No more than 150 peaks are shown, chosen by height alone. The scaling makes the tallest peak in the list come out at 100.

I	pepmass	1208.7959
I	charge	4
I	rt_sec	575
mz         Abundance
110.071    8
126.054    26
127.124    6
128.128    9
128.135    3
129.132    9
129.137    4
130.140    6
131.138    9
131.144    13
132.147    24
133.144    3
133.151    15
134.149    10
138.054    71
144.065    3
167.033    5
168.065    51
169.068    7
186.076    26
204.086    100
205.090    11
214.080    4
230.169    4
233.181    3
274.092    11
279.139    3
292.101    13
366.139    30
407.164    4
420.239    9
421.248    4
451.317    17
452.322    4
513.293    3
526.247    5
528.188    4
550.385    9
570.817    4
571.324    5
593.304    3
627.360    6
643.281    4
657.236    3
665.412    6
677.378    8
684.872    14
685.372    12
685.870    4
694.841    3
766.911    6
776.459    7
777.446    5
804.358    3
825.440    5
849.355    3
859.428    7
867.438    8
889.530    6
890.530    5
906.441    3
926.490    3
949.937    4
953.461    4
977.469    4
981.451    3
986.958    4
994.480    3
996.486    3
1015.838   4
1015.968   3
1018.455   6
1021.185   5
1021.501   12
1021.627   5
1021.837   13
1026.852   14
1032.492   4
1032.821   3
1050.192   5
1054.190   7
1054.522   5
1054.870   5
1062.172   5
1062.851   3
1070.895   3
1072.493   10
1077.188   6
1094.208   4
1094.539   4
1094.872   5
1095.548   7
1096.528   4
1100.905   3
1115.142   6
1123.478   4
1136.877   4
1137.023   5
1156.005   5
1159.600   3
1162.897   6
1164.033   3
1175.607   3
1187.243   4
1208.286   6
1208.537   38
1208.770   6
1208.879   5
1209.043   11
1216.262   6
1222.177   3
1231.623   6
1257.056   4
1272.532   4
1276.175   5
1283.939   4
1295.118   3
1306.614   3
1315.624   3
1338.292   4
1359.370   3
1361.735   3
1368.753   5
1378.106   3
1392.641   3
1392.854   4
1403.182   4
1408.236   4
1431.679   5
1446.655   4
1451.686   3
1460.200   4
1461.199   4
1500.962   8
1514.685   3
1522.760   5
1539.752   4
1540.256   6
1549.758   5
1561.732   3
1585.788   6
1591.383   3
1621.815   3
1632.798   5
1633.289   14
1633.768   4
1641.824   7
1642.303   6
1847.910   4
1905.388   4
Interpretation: no peptide assigned
Neutral mass: 4831.154 Da

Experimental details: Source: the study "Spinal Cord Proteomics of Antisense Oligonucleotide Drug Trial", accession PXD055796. Species of origin: Homo sapiens. Sample details: run type: fraction series; material: spinal cord tissue; extract: high-pH reversed-phase peptide fraction; fraction: 60. Proteolytic enzyme: trypsin. The instrument was Orbitrap Astral, and the fragmentation method was HCD.